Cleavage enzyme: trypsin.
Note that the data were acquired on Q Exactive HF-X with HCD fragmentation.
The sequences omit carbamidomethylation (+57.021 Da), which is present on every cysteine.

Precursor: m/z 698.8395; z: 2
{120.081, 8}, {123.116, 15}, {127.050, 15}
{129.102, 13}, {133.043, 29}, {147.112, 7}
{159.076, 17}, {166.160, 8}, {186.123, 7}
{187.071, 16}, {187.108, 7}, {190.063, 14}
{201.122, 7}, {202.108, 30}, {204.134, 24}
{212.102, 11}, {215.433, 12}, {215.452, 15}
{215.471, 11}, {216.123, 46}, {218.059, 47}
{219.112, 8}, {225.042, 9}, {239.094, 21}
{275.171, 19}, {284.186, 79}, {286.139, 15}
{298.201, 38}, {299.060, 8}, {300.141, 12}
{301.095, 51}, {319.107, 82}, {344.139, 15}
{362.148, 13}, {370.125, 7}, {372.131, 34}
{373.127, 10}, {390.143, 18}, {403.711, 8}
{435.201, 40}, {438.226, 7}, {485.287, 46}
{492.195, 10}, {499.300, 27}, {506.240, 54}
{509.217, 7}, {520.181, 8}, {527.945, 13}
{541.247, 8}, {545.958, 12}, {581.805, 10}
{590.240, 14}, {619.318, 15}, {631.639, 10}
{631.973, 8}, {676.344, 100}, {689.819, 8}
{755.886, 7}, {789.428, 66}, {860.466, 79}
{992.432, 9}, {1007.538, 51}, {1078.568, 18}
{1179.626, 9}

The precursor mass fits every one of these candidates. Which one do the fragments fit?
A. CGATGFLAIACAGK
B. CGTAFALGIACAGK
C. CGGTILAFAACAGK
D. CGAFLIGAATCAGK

The answer is B. Matched b and y ion counts: 10 for A, 15 for B, 7 for C and 6 for D.

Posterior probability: 0.99
Peak assignments:
  120.081 imm(F)
  129.102 y1-H2O
  133.043 a1
  147.112 y1
  159.076 internal GT
  186.123 y2-H2O
  187.108 y2-NH3
  190.063 a2
  204.134 y2
  218.059 b2
  219.112 internal AF
  275.171 y3
  301.095 b3-H2O
  319.107 b3
  362.148 a4
  372.131 b4-H2O
  390.143 b4
  435.201 y4
  506.240 y5
  590.240 b6-H2O
  619.318 y6
  676.344 y7
  789.428 y8
  860.466 y9
  1007.538 y10
  1078.568 y11
  1179.626 y12